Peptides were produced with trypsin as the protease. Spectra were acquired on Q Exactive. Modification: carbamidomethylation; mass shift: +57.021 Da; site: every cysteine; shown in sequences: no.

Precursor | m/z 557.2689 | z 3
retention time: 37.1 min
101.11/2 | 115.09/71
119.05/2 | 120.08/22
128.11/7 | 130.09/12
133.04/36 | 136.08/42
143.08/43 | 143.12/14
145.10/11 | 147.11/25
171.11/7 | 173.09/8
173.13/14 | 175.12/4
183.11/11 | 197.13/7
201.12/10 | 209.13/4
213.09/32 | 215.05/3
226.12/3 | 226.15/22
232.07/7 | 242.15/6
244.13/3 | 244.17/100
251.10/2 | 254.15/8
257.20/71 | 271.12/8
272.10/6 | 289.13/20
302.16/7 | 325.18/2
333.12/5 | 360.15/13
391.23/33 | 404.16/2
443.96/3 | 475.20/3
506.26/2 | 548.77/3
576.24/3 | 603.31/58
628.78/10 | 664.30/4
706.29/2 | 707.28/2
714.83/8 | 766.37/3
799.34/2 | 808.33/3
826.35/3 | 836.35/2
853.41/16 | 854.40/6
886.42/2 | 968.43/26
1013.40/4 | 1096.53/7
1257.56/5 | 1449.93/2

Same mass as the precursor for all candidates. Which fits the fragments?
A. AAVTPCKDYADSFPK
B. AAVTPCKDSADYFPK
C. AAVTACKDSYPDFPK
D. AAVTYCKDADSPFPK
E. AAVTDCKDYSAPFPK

(C)

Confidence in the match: confident, 99%
Annotation: 101.11: immonium K, 115.09: a2, 120.08: immonium F, 130.09: y1-NH3, 133.04: immonium C(cam), 136.08: immonium Y, 143.08: b2, 143.12: internal-AV-CO, 145.10: internal-TA-CO, 147.11: y1, 171.11: internal-AV, 173.09: internal-TA, 173.13: internal-VT-CO, 183.11: internal-VT-H2O, 201.12: internal-VT, 213.09: internal-PD, 226.15: y2-H2O, 232.07: internal-AC, 242.15: b3, 244.13: internal-KD, 244.17: y2, 251.10: internal-SY, 289.13: internal-CK, 302.16: y5 2+, 325.18: b4-H2O, 333.12: internal-TAC, 360.15: internal-PDF, 391.23: y3, 404.16: internal-CKD, 475.20: internal-ACKD, 506.26: y4, 548.77: y9 2+, 603.31: y5, 628.78: y10 2+, 664.30: y11 2+, 714.83: y12 2+, 766.37: y6, 853.41: y7, 886.42: b9-H2O, 968.43: y8, 1096.53: y9